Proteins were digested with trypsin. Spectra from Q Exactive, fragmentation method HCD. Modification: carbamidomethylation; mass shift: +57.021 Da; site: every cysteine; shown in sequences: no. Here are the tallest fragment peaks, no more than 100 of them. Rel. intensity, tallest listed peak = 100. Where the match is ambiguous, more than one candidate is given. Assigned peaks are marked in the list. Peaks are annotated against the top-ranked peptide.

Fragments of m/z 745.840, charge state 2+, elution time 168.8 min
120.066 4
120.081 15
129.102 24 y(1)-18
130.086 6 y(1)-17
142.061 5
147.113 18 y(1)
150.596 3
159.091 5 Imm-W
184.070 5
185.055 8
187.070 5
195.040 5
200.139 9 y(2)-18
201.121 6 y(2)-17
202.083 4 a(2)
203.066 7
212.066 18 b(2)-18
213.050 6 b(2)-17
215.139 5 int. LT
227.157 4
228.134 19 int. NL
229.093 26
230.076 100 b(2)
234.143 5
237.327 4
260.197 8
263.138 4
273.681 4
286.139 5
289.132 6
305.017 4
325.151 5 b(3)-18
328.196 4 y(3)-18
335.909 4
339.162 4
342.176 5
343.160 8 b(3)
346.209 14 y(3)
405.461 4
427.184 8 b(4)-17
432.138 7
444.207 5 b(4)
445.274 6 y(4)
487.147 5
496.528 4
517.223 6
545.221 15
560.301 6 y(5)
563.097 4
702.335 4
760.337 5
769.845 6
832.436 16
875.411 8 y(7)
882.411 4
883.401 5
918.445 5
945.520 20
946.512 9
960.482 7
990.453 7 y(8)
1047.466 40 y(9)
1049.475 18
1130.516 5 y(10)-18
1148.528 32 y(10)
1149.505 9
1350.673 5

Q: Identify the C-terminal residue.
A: Lysine (K).

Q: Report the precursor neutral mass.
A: In daltons, 1489.665, from (m/z − 1.00728) × 2.

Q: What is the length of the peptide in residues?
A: Residue count: 13.

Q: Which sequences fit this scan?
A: DNLTGDEWDVQAK
Estimated confidence: confident, 99%

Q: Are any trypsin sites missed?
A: Zero missed sites.

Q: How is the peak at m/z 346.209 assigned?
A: Peak at m/z 346.209, assigned y(3): the last 3 residues (QAK), charge 1+.